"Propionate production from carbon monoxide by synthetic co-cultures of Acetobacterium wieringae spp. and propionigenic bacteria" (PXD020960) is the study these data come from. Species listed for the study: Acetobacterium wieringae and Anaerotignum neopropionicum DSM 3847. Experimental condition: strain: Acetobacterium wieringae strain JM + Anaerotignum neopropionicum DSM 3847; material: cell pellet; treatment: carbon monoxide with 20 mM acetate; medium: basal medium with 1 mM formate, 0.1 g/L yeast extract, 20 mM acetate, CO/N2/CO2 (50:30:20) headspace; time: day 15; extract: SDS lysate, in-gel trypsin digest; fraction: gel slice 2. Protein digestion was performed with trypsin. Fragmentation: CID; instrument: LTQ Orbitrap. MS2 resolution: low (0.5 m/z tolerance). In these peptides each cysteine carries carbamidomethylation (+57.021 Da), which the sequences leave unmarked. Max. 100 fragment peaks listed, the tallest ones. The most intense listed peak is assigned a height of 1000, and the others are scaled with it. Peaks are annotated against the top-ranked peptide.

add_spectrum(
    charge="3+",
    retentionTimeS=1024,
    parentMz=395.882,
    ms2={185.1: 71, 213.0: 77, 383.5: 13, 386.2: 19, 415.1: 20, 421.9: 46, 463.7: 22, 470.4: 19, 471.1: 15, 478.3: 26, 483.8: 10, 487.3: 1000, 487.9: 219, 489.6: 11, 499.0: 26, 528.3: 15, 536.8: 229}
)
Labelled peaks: 185.1 = a2, 213.0 = b2, 421.9 = y8(2+), 478.3 = y9-H2O(2+), 487.3 = y9(2+), 536.8 = y10(2+)
Call: IVMASHVDSVK
Chance of being right: 99%
Other contenders: none
Bond coverage: 3 of 10
Protein: Allantoate amidohydrolase (pucF_2, A0A136WDA4)
Residues: 76-86
Order not shown by the fragments: A4-K11